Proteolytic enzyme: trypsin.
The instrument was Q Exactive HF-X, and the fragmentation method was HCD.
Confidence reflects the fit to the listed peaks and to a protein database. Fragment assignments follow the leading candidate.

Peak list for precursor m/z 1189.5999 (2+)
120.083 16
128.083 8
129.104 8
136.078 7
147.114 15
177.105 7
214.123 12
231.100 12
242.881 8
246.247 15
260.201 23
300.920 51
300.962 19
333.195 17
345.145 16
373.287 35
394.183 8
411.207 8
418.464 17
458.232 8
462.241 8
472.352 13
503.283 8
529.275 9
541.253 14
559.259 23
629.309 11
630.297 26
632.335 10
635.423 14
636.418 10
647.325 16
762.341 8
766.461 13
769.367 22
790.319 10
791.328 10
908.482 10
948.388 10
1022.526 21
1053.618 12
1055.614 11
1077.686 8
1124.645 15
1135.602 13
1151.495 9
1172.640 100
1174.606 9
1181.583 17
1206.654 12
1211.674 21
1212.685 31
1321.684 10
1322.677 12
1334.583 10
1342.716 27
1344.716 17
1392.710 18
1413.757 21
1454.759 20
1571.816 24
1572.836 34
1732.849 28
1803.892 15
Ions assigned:
mz,ion
147.114,y1
260.201,y2
373.287,y3
472.352,y4
635.423,y5
766.461,y6
1053.618,y9
1124.645,y10
1211.674,y11
1342.716,y12
1413.757,y13
1571.816,y15
214.123,b3
462.241,b5
647.325,b7
559.259,b6-NH3
629.309,b7-H2O
630.297,b7-NH3
790.319,b8-NH3
948.388,b10-NH3
129.104,a2
394.183,int. MYV
120.083,imm(F)
136.078,imm(Y)
1212.685,y11 M+1
Peptide: GVGFTNAC[+57.0215]GTAMSASSLMYVLLK, confident
Molecular formula: C103H168N26O32S3
Bond coverage: 15 of 22
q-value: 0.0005
Neutral mass: 2377.185 Da
Residues the ladder does not order: G1-G3, F4-T5, N6-A7, G9-T10, S15-L17